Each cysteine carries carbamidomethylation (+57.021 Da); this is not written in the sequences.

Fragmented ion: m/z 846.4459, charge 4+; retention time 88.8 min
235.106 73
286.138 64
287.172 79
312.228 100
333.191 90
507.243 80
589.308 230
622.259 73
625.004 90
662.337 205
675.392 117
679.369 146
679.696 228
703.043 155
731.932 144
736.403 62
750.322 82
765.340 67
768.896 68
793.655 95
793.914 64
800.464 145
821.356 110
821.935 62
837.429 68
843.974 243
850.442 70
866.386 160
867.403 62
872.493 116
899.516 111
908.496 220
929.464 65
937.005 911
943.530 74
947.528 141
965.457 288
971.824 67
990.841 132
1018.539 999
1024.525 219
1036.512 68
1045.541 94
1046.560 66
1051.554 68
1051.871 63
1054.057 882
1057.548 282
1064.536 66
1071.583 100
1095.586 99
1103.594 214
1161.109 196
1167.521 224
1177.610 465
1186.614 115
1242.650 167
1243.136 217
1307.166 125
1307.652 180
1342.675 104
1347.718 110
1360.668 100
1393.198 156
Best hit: VLVTGKTAEYDVAYGESHLFRVPSYQALLR
Chance of being right: 90%
PTMs: none; Matched intensity: 67%; Bond coverage: 19 of 29; Protein match: Collagen alpha-1(VI) chain (COL6A1, P12109); Position in protein: 985-1014; Species: Homo sapiens; Measured neutral mass: 3381.754 Da; Order not fixed by the main ion series: V1-L2, F20-V22, P23-R30
Identified fragments:
235.106 73 internal AY
286.138 64 internal DVA
287.172 79 internal TGK
312.228 100 b3
333.191 90 none
507.243 80 none
589.308 230 b11²⁺
622.259 73 none
625.004 90 y16³⁺
662.337 205 none
675.392 117 y11²⁺
679.369 146 y17³⁺
679.696 228 none
703.043 155 y18³⁺
731.932 144 y12²⁺
736.403 62 none
750.322 82 none
765.340 67 none
768.896 68 none
793.655 95 none
793.914 64 none
800.464 145 y13²⁺
821.356 110 none
821.935 62 none
837.429 68 none
843.974 243 y14²⁺
850.442 70 none
866.386 160 none
867.403 62 none
872.493 116 none
899.516 111 b9
908.496 220 y15²⁺
929.464 65 none
937.005 911 y16²⁺
943.530 74 none
947.528 141 y8
965.457 288 none
971.824 67 y25³⁺
990.841 132 y26³⁺
1018.539 999 y17²⁺
1024.525 219 y27³⁺
1036.512 68 none
1045.541 94 b10-NH3
1046.560 66 none
1051.554 68 none
1051.871 63 none
1054.057 882 y18²⁺
1057.548 282 y28³⁺
1064.536 66 none
1071.583 100 none
1095.586 99 none
1103.594 214 y19²⁺
1161.109 196 y20²⁺
1167.521 224 none
1177.610 465 b11
1186.614 115 none
1242.650 167 y21²⁺
1243.136 217 none
1307.166 125 y22²⁺
1307.652 180 none
1342.675 104 y23²⁺
1347.718 110 b13
1360.668 100 none
1393.198 156 y24²⁺

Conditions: Sample origin: Homo sapiens. Sample conditions: material: lung tissue; clinical group: adjacent non-malignant lung tissue; method: nanoLC-MS/MS, Q Exactive Plus, data-dependent, label-free. Protease for the digest: trypsin. Fragmentation type: HCD.